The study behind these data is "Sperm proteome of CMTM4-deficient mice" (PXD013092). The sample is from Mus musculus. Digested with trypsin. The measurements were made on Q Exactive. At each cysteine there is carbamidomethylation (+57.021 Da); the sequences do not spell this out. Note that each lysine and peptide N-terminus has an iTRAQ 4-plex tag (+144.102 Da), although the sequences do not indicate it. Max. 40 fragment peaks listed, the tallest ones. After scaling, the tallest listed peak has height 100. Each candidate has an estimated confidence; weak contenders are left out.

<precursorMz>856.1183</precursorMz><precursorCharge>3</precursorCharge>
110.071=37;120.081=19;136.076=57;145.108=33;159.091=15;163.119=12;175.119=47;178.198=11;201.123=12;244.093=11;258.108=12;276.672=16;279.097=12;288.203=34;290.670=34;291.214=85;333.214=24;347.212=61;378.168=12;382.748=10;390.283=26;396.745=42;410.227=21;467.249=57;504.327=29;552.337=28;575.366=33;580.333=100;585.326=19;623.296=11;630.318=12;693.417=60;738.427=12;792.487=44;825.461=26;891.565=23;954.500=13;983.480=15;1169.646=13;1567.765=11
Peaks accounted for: 291.214 is y1 | 390.283 is y2 | 504.327 is y3 | 575.366 is y4 | 738.427 is y5 | 825.461 is y6 | 954.500 is y7 | 410.227 is b3 | 467.249 is b4 | 580.333 is b5 | 290.670 is b5 2+ | 693.417 is b6 | 347.212 is b6 2+ | 792.487 is b7 | 396.745 is b7 2+ | 1169.646 is b10 | 585.326 is b10 2+ | 552.337 is a5 | 201.123 is internal VT | 244.093 is internal DQ | 258.108 is internal QE | 279.097 is internal YD | 378.168 is internal VYD | 110.071 is imm. H | 136.076 is imm. Y | 145.108 is tag ion
ID: GAHGIIVVYDVTDQESYANVK
Match confidence: confident, 99%
Chemical formula: C109[13C]6H180N28[15N]2O36
Explained intensity: 77%
Cleavages seen: 13 of 20
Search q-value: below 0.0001
Protein's organism: Mus musculus
Observed mass: 2565.333 Da
Order not shown by the fragments: G1-H3, V8-D10, V11-Q14